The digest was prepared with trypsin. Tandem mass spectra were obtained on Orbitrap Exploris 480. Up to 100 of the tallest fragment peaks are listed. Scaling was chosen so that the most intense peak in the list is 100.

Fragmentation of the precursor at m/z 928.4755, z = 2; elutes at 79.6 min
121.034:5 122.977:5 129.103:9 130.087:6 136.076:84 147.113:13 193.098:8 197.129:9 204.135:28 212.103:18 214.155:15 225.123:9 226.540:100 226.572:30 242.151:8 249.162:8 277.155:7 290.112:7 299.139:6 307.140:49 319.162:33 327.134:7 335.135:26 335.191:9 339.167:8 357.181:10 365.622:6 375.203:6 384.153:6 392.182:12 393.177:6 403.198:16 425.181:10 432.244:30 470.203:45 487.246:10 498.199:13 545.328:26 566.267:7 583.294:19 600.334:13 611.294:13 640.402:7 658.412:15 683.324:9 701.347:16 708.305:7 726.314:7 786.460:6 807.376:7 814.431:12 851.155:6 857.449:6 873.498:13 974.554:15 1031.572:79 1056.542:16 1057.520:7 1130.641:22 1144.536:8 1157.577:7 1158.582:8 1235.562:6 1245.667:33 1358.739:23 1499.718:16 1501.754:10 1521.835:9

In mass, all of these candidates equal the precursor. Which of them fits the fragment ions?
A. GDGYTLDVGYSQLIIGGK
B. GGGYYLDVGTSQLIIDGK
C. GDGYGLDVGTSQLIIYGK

The answer is B, GGGYYLDVGTSQLIIDGK. b and y ions matched: 2 for A, 17 for B and 2 for C.

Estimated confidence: 99%
Assignments: imm(Y) 136.08, y10 1031.57, a4 307.14, a5 470.20, y12 1245.67, y3 319.16, y4 432.24, y2 204.14, b4 335.14, y5 545.33, y13 1358.74, y11 1130.64, y6 658.41, y9 974.55, b5 498.20, y8 873.50, y1 147.11, int. YLD 392.18, y14 1521.84, y1-H2O 129.10, int. YL-CO 249.16, int. YY 327.13, y6-H2O 640.40, b7-H2O 708.31, int. YL 277.16, b7 726.31, b8-H2O 807.38, y7 786.46, y1-NH3 130.09, int. YY-CO 299.14, int. GYY 384.15
Likely interfering peptide: QLDPNMTAQFVEFSTK, 2+, precursor 928.45. Ions: b2 242.15, y3 335.19, y9 1056.54, y10 1157.58, y13 1499.72